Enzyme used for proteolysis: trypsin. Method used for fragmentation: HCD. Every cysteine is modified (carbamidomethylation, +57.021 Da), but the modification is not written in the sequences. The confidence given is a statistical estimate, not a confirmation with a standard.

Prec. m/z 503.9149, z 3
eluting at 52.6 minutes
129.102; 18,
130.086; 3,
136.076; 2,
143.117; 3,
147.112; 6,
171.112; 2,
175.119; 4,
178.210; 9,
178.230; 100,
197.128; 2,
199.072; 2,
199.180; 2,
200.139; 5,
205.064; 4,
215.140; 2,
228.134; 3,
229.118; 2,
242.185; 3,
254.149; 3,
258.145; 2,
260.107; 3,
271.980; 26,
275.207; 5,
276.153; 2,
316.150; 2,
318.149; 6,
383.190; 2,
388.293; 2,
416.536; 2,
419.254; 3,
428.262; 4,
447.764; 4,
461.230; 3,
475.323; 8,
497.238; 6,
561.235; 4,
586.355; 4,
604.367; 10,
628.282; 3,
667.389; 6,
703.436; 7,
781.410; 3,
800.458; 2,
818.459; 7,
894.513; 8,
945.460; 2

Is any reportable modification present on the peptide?
Yes, specifically oxidation on M1.

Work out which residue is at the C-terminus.
Lysine (K).

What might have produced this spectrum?
1) M(ox)GLENMDVESLKK - confident

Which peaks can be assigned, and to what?
129.102 (y1-H2O) | 130.086 (y1-NH3) | 147.112 (y1) | 205.064 (b2) | 254.149 (b3-CH4SO) | 275.207 (y2) | 316.150 (int. VES) | 318.149 (b3) | 383.190 (b4-CH4SO) | 388.293 (y3) | 475.323 (y4) | 497.238 (b5-CH4SO) | 561.235 (b5) | 586.355 (y5-H2O) | 604.367 (y5) | 703.436 (y6) | 800.458 (y7-H2O) | 818.459 (y7)

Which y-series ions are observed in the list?
y1, y2, y3, y4, y5, y6 and y7.

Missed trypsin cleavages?
The sequence shows 1: after K12.